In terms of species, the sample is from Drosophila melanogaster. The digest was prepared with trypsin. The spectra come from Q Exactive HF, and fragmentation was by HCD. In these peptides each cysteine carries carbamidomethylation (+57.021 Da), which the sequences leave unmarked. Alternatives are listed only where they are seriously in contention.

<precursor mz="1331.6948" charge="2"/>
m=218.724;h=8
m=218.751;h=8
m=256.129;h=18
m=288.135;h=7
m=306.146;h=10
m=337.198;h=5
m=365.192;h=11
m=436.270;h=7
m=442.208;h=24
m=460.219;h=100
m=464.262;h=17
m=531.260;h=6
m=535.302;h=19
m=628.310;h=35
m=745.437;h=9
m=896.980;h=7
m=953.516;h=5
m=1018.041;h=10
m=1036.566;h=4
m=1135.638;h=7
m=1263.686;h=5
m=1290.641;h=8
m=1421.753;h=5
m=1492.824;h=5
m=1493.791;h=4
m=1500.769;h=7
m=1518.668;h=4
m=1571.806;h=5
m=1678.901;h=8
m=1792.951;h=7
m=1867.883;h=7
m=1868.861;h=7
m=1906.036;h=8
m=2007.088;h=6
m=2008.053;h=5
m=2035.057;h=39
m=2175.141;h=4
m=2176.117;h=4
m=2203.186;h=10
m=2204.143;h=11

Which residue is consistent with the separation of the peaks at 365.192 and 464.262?
Observed 99.070, residue mass 99.068, matched to valine (V).

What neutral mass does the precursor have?
Take the m/z, subtract 1.00728, multiply what remains by 2, and you get 2661.375 Da.

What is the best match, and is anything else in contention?
1. GAVHVAPLPGHVQSAASVNLEPAPGTW (very high)

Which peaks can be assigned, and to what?
internal-PGT = 256.13, y2-H2O = 288.14, y2 = 306.15, a4 = 337.20, b4 = 365.19, a5 = 436.27, y4-H2O = 442.21, y4 = 460.22, b5 = 464.26, y5 = 531.26, b6 = 535.30, y6 = 628.31, b8 = 745.44, b19(2+) = 896.98, b20(2+) = 953.52, b21(2+) = 1018.04, b11 = 1036.57, b12 = 1135.64, b13 = 1263.69, b15 = 1421.75, b16 = 1492.82, b18 = 1678.90, b19 = 1792.95, b20 = 1906.04, a21 = 2007.09, b21 = 2035.06, b23 = 2203.19

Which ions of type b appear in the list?
b4, b5, b6, b8, b11, b12, b13, b15, b16, b18, b19, b20, b21 and b23.

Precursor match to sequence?
From the calculated m/z, 1331.6904, an error of +3.3 ppm follows.

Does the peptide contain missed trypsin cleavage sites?
None present.